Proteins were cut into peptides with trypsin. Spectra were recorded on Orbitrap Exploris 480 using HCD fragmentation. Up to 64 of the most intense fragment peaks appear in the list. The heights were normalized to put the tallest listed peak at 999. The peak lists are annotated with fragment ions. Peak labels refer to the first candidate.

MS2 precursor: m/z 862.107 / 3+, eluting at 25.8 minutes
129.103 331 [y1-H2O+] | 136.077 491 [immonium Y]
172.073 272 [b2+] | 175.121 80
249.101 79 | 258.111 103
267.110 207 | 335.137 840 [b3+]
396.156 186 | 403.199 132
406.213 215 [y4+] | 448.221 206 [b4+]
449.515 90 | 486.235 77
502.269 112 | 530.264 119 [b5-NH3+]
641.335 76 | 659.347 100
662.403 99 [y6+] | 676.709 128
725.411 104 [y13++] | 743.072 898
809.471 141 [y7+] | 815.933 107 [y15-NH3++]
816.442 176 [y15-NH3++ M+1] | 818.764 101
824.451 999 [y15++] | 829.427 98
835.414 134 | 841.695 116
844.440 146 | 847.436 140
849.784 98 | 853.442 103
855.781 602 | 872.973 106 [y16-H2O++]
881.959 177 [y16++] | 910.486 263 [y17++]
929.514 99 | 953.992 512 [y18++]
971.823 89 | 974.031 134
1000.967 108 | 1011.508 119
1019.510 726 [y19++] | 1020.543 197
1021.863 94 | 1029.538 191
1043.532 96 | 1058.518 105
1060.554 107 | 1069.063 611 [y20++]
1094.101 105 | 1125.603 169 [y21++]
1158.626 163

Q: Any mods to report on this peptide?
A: The answer is no.

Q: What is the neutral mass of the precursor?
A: A neutral mass of 2583.299 Da follows from (m/z − 1.00728) × 3.

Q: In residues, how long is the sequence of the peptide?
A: Residue count: 24.

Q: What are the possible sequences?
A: GNYIVMSGDPTDNNALLFKKGAMK (prob. 0.99)